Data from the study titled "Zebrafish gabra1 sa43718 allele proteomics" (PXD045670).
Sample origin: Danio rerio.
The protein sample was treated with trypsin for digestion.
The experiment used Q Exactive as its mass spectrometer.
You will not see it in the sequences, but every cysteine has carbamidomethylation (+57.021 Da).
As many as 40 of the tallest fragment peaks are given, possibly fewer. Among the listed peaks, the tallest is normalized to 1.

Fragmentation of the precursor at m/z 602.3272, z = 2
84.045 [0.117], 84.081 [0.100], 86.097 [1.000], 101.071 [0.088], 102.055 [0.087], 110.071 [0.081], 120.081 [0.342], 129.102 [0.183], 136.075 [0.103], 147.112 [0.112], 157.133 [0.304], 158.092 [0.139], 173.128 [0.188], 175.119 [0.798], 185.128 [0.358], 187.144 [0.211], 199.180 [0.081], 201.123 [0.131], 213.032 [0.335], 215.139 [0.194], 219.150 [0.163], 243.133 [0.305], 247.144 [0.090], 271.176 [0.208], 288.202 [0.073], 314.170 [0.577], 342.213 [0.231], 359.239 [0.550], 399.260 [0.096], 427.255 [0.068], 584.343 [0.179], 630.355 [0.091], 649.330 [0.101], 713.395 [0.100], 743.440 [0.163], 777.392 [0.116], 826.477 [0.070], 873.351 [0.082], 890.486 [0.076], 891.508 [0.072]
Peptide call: LAELQDLVM[Oxidation]R (confidence 0.90)
Chemical formula: C51H90N14O17S | Calculated mass: 1202.6329 Da | Error: +5.8 ppm | Share of listed intensity explained: 54% | Bond coverage: 5 of 9 | Protein match: Golgin subfamily A member 2 (golga2, A1IH00) | Taxon: Danio rerio | Residues whose order the peaks leave open: L1-A2, D6-M9
Peaks accounted for:
175.119,y1
649.330,y5
777.392,y6
185.128,b2
314.170,b3
427.255,b4
158.092,y1-NH3
713.395,y6-CH4SO
826.477,y7-CH4SO
157.133,a2
399.260,a4
215.139,internal EL-CO
243.133,internal EL
84.045,imm(E-H2O)
86.097,imm(L/I)
101.071,imm(Q)
102.055,imm(E)